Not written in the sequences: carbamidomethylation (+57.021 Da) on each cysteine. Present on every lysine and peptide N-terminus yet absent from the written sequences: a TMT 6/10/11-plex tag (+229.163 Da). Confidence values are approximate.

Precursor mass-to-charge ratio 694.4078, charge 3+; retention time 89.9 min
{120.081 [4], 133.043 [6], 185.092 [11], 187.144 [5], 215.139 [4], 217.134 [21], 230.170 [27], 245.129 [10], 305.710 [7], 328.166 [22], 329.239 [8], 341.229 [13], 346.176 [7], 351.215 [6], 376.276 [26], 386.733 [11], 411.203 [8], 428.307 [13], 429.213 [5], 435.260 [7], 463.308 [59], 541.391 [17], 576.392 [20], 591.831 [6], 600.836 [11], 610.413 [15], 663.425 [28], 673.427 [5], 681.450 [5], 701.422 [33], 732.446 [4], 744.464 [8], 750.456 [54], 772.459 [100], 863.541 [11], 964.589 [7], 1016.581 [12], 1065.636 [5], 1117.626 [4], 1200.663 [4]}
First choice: VVLCAPFTTLSSLSK - very high
Mods: only the fixed ones; Theoretical neutral mass: 2080.2008 Da; Mass error: +0.4 ppm; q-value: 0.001; Observed mass: 2080.202 Da; Residues whose order the peaks leave open: P6-F7
Ions assigned: 120.08 is imm(F) | 133.04 is imm(C(cam)) | 187.14 is int TL-CO | 215.14 is int TL | 217.13 is int PF-CO | 230.17 is whole tag | 245.13 is int PF | 328.17 is int PFT-H2O | 329.24 is b1 | 346.18 is int PFT | 376.28 is y1 | 428.31 is b2 | 463.31 is y2 | 541.39 is b3 | 576.39 is y3 | 663.43 is y4 | 673.43 is a4 | 701.42 is b4 | 732.45 is y5-H2O | 744.46 is a5 | 750.46 is y5 | 772.46 is b5 | 863.54 is y6 | 964.59 is y7 | 1016.58 is b7 | 1065.64 is y8 | 1117.63 is b8 | 1200.66 is b9-H2O

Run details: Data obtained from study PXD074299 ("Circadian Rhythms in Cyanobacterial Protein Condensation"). The sample is from Synechococcus elongatus PCC 7942 = FACHB-805. The study asks how the circadian clock controls glycogen metabolism in the cyanobacterium Synechococcus elongatus PCC 7942, focusing on rhythmic condensation of glycogen synthase GlgA. Cells collected at dawn and dusk were separated into insoluble pellet and soluble supernatant fractions, and their proteomes were compared by TMT-labelled quantitative proteomics. Recorded for this sample: strain: PCC 7942; time: dusk; extract: soluble supernatant fraction. Proteolysis was carried out with trypsin. Acquisition details: instrument Orbitrap Fusion Lumos, fragmentation HCD.